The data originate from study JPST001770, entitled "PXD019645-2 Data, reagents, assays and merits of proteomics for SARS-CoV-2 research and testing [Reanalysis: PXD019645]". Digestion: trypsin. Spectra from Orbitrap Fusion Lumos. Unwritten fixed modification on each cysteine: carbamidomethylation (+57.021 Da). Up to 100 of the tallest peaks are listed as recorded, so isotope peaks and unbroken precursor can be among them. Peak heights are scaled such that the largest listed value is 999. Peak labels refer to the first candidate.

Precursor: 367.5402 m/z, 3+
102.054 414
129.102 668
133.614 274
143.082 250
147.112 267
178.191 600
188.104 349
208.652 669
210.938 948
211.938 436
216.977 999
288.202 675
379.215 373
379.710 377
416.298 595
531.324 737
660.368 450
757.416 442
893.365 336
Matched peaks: 147.11 = y1; 416.30 = y3; 208.65 = y3++; 531.32 = y4; 660.37 = y5; 757.42 = y6; 379.22 = y6++; 129.10 = y1-H2O; 102.05 = immonium E
Peptide candidates: {"KNTPEDLRK": "99%"}
PTMs: none | Mass error: +0.2 ppm | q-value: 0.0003 | Neutral mass: 1099.599 Da